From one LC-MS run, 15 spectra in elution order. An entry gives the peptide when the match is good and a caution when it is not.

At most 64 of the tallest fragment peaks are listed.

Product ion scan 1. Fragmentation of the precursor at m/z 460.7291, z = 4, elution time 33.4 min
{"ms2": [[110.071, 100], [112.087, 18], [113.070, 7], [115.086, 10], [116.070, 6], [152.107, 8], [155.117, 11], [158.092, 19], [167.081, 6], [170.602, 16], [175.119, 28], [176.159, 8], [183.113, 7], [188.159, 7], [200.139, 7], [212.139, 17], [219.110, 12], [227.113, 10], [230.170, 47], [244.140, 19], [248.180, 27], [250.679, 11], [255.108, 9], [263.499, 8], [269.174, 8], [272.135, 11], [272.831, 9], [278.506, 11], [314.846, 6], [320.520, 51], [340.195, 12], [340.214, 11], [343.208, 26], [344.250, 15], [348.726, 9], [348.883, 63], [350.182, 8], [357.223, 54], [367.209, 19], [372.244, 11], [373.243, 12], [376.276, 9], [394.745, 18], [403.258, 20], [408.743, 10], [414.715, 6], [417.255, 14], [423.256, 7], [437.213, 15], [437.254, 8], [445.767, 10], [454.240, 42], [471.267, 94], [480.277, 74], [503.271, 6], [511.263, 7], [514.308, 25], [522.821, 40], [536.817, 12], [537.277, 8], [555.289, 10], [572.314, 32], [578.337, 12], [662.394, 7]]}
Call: (tmt)-RRPGHGS(ph)LTNIS(ph)R
ID confidence: confident, 99%
Matched peaks:
110.071 → imm. H
112.087 → imm. R-NH3
158.092 → y1-NH3
175.119 → y1
230.170 → whole tag
244.140 → y2-H3PO4
278.506 → b5 3+
340.214 → b4-NH3 2+
348.726 → b4 2+
357.223 → y3-H3PO4
408.743 → b5-NH3 2+
417.255 → b5 2+
437.254 → b6-NH3 2+
445.767 → b6 2+
471.267 → y4-H3PO4
480.277 → b7-H3PO4 2+
536.817 → b8-H3PO4 2+
572.314 → y5-H3PO4

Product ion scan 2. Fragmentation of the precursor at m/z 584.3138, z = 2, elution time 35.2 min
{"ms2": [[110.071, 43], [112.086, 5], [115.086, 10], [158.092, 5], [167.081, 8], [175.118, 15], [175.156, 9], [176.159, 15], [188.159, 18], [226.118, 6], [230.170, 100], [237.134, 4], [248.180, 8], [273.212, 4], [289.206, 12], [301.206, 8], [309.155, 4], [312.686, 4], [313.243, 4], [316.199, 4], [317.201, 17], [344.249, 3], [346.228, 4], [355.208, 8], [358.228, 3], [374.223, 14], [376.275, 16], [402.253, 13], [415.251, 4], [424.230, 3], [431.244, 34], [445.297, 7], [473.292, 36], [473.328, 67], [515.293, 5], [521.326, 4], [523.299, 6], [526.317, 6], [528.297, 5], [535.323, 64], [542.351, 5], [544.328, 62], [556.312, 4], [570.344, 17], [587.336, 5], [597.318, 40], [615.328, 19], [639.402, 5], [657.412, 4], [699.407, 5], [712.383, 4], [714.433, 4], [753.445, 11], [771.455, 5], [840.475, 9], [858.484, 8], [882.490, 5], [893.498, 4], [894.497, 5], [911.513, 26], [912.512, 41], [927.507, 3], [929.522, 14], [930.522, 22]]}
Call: (tmt)-SGGPS(ph)PK(tmt)
ID confidence: confident, 99%
Matched peaks:
230.170 → whole tag
289.206 → a1
317.201 → b1
346.228 → a2
374.223 → b2
376.275 → y1
431.244 → b3
473.328 → y2
528.297 → b4
535.323 → precursor-H3PO4 2+
542.351 → y3-H3PO4
597.318 → b5-H3PO4
639.402 → y4-H3PO4
753.445 → y6-H3PO4

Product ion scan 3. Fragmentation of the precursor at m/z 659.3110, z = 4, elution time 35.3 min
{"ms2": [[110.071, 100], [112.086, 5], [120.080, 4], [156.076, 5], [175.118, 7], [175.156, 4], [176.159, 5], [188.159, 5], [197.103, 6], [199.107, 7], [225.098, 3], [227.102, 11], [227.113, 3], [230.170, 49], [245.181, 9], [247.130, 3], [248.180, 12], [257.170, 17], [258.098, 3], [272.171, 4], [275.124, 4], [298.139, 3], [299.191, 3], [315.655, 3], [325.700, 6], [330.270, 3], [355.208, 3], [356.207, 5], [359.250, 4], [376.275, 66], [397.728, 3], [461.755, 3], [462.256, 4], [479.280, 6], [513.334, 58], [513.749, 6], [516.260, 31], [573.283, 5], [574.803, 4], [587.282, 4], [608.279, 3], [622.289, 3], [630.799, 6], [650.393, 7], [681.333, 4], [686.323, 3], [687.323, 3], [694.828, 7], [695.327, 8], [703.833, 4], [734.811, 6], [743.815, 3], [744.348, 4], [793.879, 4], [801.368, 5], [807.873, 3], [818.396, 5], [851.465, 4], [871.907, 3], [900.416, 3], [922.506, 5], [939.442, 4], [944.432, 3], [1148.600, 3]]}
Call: (tmt)-GGGDGGGGGRS(ph)FSQPEAGGSHHK(tmt)
ID confidence: confident, 98%
Matched peaks:
110.071 → imm. H
112.086 → imm. R-NH3
120.080 → imm. F
197.103 → int(SH-CO)
199.107 → int(PE-CO)
225.098 → int(SH)
227.102 → int(PE)
230.170 → whole tag
247.130 → int(HH-CO)
257.170 → y2 2+
275.124 → int(HH)
298.139 → int(PEA)
325.700 → y3 2+
359.250 → y1-NH3
376.275 → y1
397.728 → y5 2+
461.755 → y7 2+
462.256 → y7 2+ 13C
513.334 → y2
513.749 → b11-H3PO4 2+
516.260 → b4
573.283 → b5
574.803 → y9 2+
587.282 → b12-H3PO4 2+
630.799 → b13-H3PO4 2+
650.393 → y3
687.323 → b7
694.828 → b14-H3PO4 2+
695.327 → b14-H3PO4 2+ 13C
734.811 → b14-H2O 2+
743.815 → b14 2+
744.348 → b8
801.368 → b9
807.873 → b16-H3PO4 2+
851.465 → y6
871.907 → b18-H3PO4 2+
900.416 → b19-H3PO4 2+
922.506 → y7
1148.600 → y9

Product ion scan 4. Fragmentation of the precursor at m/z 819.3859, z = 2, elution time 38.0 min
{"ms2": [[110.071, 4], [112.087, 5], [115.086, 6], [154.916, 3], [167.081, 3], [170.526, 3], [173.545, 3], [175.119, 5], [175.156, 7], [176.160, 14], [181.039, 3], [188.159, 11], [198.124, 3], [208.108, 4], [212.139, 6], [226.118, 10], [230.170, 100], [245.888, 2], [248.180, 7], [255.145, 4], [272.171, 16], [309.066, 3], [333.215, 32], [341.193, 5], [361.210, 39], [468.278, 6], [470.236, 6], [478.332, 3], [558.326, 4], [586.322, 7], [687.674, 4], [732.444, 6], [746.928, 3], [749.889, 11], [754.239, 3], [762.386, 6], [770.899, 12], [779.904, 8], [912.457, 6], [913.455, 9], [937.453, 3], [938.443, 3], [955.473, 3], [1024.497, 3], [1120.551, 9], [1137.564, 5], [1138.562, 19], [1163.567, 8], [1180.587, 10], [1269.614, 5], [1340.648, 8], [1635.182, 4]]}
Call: (tmt)-MPQPSSGRES(ph)PR
ID confidence: probable, 95%
Matched peaks:
112.087 → imm. R-NH3
175.119 → y1
230.170 → whole tag
255.145 → y2-NH3
272.171 → y2
333.215 → a1
341.193 → y3-H3PO4
361.210 → b1
470.236 → y4-H3PO4
558.326 → a3
586.322 → b3

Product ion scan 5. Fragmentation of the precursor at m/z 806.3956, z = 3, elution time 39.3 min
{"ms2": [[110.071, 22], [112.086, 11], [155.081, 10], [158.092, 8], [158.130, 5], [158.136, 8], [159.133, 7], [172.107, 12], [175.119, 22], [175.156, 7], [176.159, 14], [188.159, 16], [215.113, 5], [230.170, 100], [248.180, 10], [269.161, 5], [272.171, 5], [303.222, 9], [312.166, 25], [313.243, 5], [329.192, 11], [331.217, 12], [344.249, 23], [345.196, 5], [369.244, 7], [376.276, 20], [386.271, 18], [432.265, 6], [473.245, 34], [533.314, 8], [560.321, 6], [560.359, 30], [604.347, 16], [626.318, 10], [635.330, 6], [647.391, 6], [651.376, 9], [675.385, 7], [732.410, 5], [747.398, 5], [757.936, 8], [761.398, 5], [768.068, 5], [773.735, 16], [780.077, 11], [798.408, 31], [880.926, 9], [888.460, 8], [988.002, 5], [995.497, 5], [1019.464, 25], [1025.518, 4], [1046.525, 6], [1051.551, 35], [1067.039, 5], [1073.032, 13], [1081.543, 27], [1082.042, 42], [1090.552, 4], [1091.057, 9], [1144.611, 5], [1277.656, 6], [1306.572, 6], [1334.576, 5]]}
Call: (tmt)-TTTAAGS(ph)SHSRPGVPVEGSPGR
ID confidence: possible, 50%
Alternative assignments: (tmt)-TTTAAGSS(ph)HSRPGVPVEGSPGR, possible, 40%; (tmt)-TTTAAGSSHS(ph)RPGVPVEGSPGR, unlikely, 5%
Matched peaks (best match):
110.071 → imm. H
112.086 → imm. R-NH3
158.092 → y1-NH3
175.119 → y1
215.113 → y2-NH3
230.170 → whole tag
303.222 → a1
312.166 → y3-NH3
329.192 → y3
331.217 → b1
432.265 → b2
473.245 → y5
533.314 → b3
604.347 → b4
647.391 → a5
675.385 → b5
732.410 → b6
761.398 → b14-H3PO4 2+
773.735 → precursor-H3PO4 3+
798.408 → y8
888.460 → b8-H3PO4
1025.518 → b9-H3PO4
1051.551 → y11
1277.656 → y13-NH3

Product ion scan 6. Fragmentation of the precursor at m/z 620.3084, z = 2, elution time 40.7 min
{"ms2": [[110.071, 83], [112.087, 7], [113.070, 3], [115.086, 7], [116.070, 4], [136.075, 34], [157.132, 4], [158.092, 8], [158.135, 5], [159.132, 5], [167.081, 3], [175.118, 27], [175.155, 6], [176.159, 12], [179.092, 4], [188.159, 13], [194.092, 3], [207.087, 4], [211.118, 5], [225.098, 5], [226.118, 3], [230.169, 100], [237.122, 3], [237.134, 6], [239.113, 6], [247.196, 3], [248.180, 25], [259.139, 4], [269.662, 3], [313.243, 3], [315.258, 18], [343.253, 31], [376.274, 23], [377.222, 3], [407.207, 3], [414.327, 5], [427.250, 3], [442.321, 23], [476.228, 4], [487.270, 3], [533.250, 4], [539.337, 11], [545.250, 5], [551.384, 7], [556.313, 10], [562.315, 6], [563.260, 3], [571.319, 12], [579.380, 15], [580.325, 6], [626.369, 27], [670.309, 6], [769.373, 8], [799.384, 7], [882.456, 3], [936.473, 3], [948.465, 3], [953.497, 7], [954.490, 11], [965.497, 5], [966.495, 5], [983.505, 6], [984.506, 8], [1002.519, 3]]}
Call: (tmt)-IVHSS(ph)MTR
ID confidence: probable, 90%
Alternative assignments: (tmt)-IVHS(ph)SMTR, unlikely, 5%
Matched peaks (best match):
110.071 → imm. H
112.087 → imm. R-NH3
158.092 → y1-NH3
175.118 → y1
230.169 → whole tag
259.139 → y2-NH3
315.258 → a1
343.253 → b1
407.207 → y3
414.327 → a2
442.321 → b2
476.228 → y4-H3PO4
533.250 → b7 2+
551.384 → a3
563.260 → y5-H3PO4
571.319 → precursor-H3PO4 2+
579.380 → b3
799.384 → y7-H3PO4

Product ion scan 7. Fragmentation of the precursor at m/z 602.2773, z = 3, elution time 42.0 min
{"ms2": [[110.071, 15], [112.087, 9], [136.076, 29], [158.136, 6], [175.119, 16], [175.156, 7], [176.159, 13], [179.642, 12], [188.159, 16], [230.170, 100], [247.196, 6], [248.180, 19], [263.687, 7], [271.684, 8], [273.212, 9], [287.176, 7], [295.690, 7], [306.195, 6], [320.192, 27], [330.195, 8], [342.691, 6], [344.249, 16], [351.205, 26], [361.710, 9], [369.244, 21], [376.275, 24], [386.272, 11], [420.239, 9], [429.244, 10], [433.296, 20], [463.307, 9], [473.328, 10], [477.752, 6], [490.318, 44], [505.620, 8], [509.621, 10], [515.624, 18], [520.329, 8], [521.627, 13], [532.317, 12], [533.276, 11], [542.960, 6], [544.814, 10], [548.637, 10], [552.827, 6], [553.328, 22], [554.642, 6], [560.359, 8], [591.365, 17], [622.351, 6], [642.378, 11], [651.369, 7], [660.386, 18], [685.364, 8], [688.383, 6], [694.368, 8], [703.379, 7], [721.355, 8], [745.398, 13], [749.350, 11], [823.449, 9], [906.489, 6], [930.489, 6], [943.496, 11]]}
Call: (tmt)-RPSS(ph)M(ox)YS(ph)TGGK(tmt)
ID confidence: likely, 75%
Alternative assignments: (tmt)-RPS(ph)SM(ox)YS(ph)TGGK(tmt), unlikely, 15%
Matched peaks (best match):
112.087 → imm. R-NH3
136.076 → imm. Y
230.170 → whole tag
320.192 → b4-H3PO4 2+
376.275 → y1
386.272 → b1
433.296 → y2
490.318 → y3
553.328 → b3-NH3
591.365 → y4
660.386 → y5-H3PO4
823.449 → y6-H3PO4

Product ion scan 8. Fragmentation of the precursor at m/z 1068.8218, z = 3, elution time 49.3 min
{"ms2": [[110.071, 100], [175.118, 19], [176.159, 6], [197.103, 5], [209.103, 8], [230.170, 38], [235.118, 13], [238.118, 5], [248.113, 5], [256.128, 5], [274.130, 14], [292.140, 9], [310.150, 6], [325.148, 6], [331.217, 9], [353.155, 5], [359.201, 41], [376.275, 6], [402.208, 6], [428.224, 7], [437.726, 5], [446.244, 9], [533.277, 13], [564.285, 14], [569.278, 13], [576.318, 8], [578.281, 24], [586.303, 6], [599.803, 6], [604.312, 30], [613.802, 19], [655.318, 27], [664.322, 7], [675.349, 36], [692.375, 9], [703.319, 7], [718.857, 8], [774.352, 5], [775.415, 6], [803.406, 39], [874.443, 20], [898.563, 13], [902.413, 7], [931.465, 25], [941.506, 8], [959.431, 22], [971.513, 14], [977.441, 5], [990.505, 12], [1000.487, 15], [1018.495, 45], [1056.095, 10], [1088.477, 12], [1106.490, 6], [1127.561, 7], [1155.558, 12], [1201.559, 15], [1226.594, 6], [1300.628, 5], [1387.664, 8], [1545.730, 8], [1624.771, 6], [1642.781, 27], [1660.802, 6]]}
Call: (tmt)-ESSAAQAGSHATHPGTSVLEGGAAGSMS(ph)PSR
ID confidence: probable, 95%
Matched peaks:
110.071 → imm. H
175.118 → y1
209.103 → int(HA)
230.170 → whole tag
235.118 → int(HP)
238.118 → int(PGT-H2O)
256.128 → int(PGT)
292.140 → int(HPG)
310.150 → int(HAT)
331.217 → a1
353.155 → int(AGSH)
359.201 → y3
428.224 → y4-H3PO4
446.244 → b2
533.277 → b3
569.278 → b10-H2O 2+
576.318 → a4
578.281 → b10 2+
586.303 → b4-H2O
604.312 → b4
613.802 → b11 2+
655.318 → b12-H2O 2+
664.322 → b12 2+
675.349 → b5
703.319 → y7-H3PO4
774.352 → y8-H3PO4
775.415 → a6
803.406 → b6
874.443 → b7
902.413 → y10-H3PO4
931.465 → b8
959.431 → y11-H3PO4
990.505 → a9
1000.487 → b9-H2O
1018.495 → b9
1088.477 → y12-H3PO4
1127.561 → a10
1155.558 → b10
1201.559 → y13-H3PO4
1226.594 → b11
1300.628 → y14-H3PO4
1387.664 → y15-H3PO4
1545.730 → y17-H3PO4
1642.781 → y18-H3PO4

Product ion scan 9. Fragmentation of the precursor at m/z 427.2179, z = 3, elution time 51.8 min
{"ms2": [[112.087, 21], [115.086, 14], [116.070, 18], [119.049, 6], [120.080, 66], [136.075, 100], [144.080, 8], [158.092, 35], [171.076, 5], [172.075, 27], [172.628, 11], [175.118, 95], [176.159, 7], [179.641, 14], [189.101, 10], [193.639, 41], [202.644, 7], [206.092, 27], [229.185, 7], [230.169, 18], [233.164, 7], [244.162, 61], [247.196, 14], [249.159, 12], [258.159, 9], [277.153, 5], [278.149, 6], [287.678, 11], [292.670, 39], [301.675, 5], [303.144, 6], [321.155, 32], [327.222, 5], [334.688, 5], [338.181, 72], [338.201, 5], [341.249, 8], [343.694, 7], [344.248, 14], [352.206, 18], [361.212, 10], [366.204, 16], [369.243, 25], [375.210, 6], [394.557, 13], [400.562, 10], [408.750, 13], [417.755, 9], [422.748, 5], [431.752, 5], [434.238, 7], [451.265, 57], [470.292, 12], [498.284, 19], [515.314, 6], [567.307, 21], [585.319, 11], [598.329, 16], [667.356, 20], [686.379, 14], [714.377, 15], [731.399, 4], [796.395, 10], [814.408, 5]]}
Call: (tmt)-RES(ph)FLYR
ID confidence: confident, 99%
Matched peaks:
112.087 → imm. R-NH3
120.080 → imm. F
136.075 → imm. Y
158.092 → y1-NH3
175.118 → y1
193.639 → b1 2+
230.169 → whole tag
249.159 → int(LY-CO)
258.159 → b2 2+
277.153 → int(LY)
292.670 → b3-H3PO4 2+
321.155 → y2-NH3
338.181 → y2
366.204 → b4-H3PO4 2+
394.557 → precursor-H3PO4 3+
422.748 → b5-H3PO4 2+
434.238 → y3-NH3
451.265 → y3
498.284 → b2-NH3
515.314 → b2
598.329 → y4
667.356 → y5-H3PO4
731.399 → b4-H3PO4
796.395 → y6-H3PO4

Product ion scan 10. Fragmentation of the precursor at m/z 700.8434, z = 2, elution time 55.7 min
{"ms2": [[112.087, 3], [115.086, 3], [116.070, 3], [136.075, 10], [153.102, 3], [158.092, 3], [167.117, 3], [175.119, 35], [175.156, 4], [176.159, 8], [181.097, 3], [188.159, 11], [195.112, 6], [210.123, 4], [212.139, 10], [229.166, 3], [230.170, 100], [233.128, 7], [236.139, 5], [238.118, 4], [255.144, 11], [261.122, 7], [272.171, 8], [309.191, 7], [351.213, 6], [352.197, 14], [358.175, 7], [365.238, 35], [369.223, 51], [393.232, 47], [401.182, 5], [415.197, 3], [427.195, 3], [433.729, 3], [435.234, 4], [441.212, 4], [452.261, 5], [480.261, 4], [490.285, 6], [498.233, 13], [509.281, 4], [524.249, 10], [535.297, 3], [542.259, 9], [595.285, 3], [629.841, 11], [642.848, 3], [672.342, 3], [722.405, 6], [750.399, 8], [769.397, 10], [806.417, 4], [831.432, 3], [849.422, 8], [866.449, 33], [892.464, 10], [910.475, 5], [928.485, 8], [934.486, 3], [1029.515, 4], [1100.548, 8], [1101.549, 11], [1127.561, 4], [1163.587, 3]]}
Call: (tmt)-YPPYTT(ph)PPR
ID confidence: confident, 98%
Matched peaks:
112.087 → imm. R-NH3
136.075 → imm. Y
158.092 → y1-NH3
175.119 → y1
230.170 → whole tag
255.144 → y2-NH3
272.171 → y2
351.213 → y3-H2O
352.197 → y3-NH3
358.175 → int(PPY)
365.238 → a1
369.223 → y3
393.232 → b1
452.261 → y4-H3PO4
490.285 → b2
722.405 → a4
750.399 → b4
910.475 → y8-H3PO4
934.486 → b6-H3PO4

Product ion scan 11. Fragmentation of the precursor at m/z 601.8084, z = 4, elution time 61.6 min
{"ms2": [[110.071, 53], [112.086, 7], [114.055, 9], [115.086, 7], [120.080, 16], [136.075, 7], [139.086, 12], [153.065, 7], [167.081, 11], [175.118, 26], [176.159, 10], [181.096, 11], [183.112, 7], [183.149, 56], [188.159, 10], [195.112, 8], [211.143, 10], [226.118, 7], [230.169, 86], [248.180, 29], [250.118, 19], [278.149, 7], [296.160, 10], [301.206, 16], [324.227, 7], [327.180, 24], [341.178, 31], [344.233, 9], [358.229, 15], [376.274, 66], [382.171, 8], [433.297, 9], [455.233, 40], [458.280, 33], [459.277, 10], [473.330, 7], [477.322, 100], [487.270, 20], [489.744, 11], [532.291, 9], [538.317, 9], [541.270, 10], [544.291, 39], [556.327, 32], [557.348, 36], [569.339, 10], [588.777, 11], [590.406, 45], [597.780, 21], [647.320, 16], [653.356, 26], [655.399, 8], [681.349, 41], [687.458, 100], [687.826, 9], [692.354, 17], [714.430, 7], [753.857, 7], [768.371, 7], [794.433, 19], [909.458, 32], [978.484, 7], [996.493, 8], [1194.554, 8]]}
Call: (tmt)-QEGHLDSES(ph)PTNIPLTK(tmt)
ID confidence: likely, 80%
Alternative assignments: (tmt)-QEGHLDS(ph)ESPTNIPLTK(tmt), unlikely, 15%
Matched peaks (best match):
110.071 → imm. H
183.149 → int(IP-CO)
211.143 → int(IP)
230.169 → whole tag
324.227 → int(IPL)
341.178 → b4 2+
344.233 → y4 2+
358.229 → b1
376.274 → y1
455.233 → b6 2+
459.277 → a2
477.322 → y2
487.270 → b2
489.744 → b7-H2O 2+
544.291 → b3
590.406 → y3
597.780 → b9-H3PO4 2+
653.356 → a4
681.349 → b4
687.458 → y4
753.857 → b12-H3PO4 2+
794.433 → b5
909.458 → b6
978.484 → b7-H2O
996.493 → b7
1194.554 → b9-H3PO4

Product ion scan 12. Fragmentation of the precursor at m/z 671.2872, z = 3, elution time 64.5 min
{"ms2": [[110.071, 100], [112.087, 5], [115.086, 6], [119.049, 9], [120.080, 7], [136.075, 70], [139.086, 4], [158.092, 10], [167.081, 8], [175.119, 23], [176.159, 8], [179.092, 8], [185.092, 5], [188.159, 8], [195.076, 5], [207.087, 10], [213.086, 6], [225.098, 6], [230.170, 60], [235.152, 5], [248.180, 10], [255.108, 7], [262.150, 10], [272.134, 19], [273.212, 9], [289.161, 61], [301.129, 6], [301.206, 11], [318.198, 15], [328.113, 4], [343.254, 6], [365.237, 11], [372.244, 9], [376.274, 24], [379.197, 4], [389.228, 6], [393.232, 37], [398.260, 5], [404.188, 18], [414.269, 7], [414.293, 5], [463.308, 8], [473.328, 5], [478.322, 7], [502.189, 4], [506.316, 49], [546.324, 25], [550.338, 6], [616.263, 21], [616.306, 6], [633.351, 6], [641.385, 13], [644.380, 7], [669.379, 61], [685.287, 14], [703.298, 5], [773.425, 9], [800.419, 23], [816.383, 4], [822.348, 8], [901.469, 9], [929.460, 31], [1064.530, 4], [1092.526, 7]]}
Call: (tmt)-YLYMEYHS(ph)PDDNR
ID confidence: confident, 98%
Matched peaks:
110.071 → imm. H
112.087 → imm. R-NH3
136.075 → imm. Y
158.092 → y1-NH3
175.119 → y1
185.092 → int(PD-CO)
213.086 → int(PD)
230.170 → whole tag
272.134 → y2-NH3
289.161 → y2
301.129 → int(YH)
328.113 → int(PDD)
365.237 → a1
393.232 → b1
404.188 → y3
478.322 → a2
502.189 → y4-NH3
506.316 → b2
616.263 → y5
641.385 → a3
669.379 → b3
685.287 → y6-H3PO4
800.419 → b4
822.348 → y7-H3PO4
901.469 → a5
929.460 → b5
1064.530 → a6
1092.526 → b6

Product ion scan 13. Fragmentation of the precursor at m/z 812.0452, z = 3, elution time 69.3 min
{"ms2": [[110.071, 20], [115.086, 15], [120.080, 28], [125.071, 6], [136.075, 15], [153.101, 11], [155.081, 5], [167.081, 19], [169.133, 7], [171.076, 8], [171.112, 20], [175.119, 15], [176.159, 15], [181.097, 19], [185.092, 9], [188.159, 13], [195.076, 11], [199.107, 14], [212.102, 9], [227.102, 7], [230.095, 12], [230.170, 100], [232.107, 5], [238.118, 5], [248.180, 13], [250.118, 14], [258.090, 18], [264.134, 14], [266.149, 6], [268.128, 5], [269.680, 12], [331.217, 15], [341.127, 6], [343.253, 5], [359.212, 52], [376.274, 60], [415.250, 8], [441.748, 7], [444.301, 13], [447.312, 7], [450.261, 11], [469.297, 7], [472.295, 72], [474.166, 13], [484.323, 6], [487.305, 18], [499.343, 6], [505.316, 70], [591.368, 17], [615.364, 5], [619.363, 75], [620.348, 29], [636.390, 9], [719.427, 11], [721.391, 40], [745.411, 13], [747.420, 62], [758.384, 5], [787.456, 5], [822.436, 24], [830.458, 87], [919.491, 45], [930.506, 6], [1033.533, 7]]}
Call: (tmt)-ELFQT(ph)PC(cam)TDNPTTDEK(tmt)
ID confidence: probable, 95%
Matched peaks:
120.080 → imm. F
171.112 → int(PT-CO)
181.097 → int(PT-H2O)
199.107 → int(PT)
212.102 → int(NP)
230.095 → int(PC(cam)-CO)
230.170 → whole tag
258.090 → int(PC(cam))
331.217 → a1
359.212 → b1
376.274 → y1
444.301 → a2
472.295 → b2
474.166 → int(PC(cam)TD)
487.305 → y2-H2O
505.316 → y2
591.368 → a3
619.363 → b3
620.348 → y3
719.427 → a4
721.391 → y4
747.420 → b4
822.436 → y5
830.458 → b5-H3PO4
919.491 → y6
1033.533 → y7

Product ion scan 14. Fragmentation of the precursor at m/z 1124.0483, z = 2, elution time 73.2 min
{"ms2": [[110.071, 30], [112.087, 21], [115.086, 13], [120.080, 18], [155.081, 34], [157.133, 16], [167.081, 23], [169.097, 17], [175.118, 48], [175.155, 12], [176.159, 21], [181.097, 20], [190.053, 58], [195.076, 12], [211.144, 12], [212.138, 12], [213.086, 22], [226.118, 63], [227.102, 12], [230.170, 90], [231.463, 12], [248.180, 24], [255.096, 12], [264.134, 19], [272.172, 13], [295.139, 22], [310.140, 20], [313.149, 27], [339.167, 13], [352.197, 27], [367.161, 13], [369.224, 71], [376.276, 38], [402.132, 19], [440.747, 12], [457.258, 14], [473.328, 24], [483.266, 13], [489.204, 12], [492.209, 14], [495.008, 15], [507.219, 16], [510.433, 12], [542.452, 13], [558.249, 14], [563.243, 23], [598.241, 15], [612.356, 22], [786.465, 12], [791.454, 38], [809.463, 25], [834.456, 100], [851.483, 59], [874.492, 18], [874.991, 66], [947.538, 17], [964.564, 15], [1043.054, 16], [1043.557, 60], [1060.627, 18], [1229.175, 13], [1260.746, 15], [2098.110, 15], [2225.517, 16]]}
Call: (ac)-M(ox)ET(ph)PGASASSLLLPAASRPPR
ID confidence: probable, 85%
Alternative assignments: anything else, unlikely, 15%
Matched peaks:
112.087 → imm. R-NH3
175.118 → y1
190.053 → b1
226.118 → int(PGA)
255.096 → b2-CH4SO
272.172 → y2
313.149 → int(PGAS)
352.197 → y3-NH3
369.224 → y3
402.132 → b3-H3PO4
483.266 → int(PAASR)
612.356 → y5
834.456 → y8-NH3
851.483 → y8
874.492 → y18 2+
947.538 → y9-NH3
964.564 → y9
1060.627 → y10-NH3
1260.746 → y12-NH3

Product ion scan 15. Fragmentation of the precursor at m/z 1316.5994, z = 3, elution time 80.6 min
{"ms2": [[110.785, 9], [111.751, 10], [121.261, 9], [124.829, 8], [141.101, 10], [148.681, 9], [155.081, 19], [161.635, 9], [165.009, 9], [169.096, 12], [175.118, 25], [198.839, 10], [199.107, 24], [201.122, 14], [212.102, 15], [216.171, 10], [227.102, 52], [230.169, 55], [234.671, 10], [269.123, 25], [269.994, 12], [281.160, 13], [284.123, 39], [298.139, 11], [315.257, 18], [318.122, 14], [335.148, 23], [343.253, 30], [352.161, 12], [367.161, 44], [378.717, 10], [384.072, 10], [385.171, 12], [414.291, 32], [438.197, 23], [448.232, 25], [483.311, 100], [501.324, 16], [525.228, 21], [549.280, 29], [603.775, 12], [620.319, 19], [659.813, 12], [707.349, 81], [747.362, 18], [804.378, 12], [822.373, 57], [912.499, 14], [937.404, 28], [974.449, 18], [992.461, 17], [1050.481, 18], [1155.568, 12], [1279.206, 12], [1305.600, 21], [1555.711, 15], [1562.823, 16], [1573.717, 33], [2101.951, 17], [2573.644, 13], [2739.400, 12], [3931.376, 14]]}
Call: (tmt)-LAS(ph)PS(ph)GSTSSGLEVVAPEGTSAPGGGPGTLDDSATIC(cam)R
ID confidence: possible, 40%
Alternative assignments: (tmt)-LAS(ph)PSGSTSS(ph)GLEVVAPEGTSAPGGGPGTLDDSATIC(cam)R, unlikely, 15%; (tmt)-LAS(ph)PSGSTSSGLEVVAPEGTS(ph)APGGGPGTLDDSATIC(cam)R, unlikely, 10%; (tmt)-LAS(ph)PSGSTSSGLEVVAPEGT(ph)SAPGGGPGTLDDSATIC(cam)R, unlikely, 5%; anything else, unlikely, 30%
Matched peaks (best match):
141.101 → int(AP-CO)
155.081 → int(PG)
169.096 → int(AP)
175.118 → y1
199.107 → int(PE-CO)
212.102 → int(PGG)
227.102 → int(PE)
230.169 → whole tag
269.123 → int(PGGG)
284.123 → int(PEG)
298.139 → int(APE)
315.257 → a1
318.122 → y2-NH3
335.148 → y2
343.253 → b1
385.171 → int(PEGT)
414.291 → b2
448.232 → y3
483.311 → b3-H3PO4
549.280 → y4
620.319 → y5
707.349 → y6
747.362 → b5-H3PO4
804.378 → b6-H3PO4
822.373 → y7
937.404 → y8
992.461 → b8-H3PO4
1050.481 → y9
1305.600 → y12
1555.711 → y16-H2O
1573.717 → y16

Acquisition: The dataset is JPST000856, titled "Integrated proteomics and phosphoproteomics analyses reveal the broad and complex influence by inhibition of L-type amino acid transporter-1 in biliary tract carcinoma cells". Species: Homo sapiens. Experimental condition: strain: KKU-100; material: biliary tract cancer cells; extract: IMAC phosphopeptide enrichment. Proteins were cut into peptides with trypsin. The instrument in this experiment was Q Exactive.